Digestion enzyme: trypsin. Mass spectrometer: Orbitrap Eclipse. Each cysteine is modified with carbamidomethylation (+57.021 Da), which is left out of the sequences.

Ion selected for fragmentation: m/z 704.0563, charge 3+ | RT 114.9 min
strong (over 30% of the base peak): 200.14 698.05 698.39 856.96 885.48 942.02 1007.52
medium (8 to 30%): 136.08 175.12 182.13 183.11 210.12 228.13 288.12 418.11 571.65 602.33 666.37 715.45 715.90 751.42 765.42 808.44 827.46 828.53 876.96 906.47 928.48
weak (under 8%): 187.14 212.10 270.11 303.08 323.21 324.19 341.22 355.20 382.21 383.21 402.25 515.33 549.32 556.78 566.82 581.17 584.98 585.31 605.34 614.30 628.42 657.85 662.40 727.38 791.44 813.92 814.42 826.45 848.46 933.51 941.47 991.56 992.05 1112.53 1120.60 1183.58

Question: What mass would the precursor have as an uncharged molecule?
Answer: 2109.147 Da, from (m/z − 1.00728) × 3.

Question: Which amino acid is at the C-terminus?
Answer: R = arginine.

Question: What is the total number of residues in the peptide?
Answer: It has 20 residues.

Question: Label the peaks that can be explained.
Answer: 175.12 y1 +R | 605.34 y5 | 566.82 y10++ | 602.33 y11++ +A | 666.37 y12++ +Q | 715.90 y13++ +V | 751.42 y14++ +A | 808.44 y15++ +N | 856.96 y16++ +P | 885.48 y17++ +G | 942.02 y18++ +L | 228.13 b2 +QV | 341.22 b3 +L | 657.85 y12-NH3++ | 848.46 y16-NH3++ | 876.96 y17-NH3++ | 933.51 y18-NH3++ | 210.12 b2-H2O | 323.21 b3-H2O | 324.19 b3-NH3 | 200.14 a2 | 698.05 parent-H2O+++ | 698.39 parent-NH3+++ | 212.10 internal PN | 382.21 internal LGPN | 136.08 Imm-Y

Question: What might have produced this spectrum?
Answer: QVLGPNAVQAGSLNRPGYLR [confident, 99%]
Another precursor seems to contribute: ADTLTDEINFLR/2 at m/z 704.36, with 288.12 b3 | 549.32 y4 | 662.40 y5 | 906.47 y7 | 1007.52 y8 | 1120.60 y9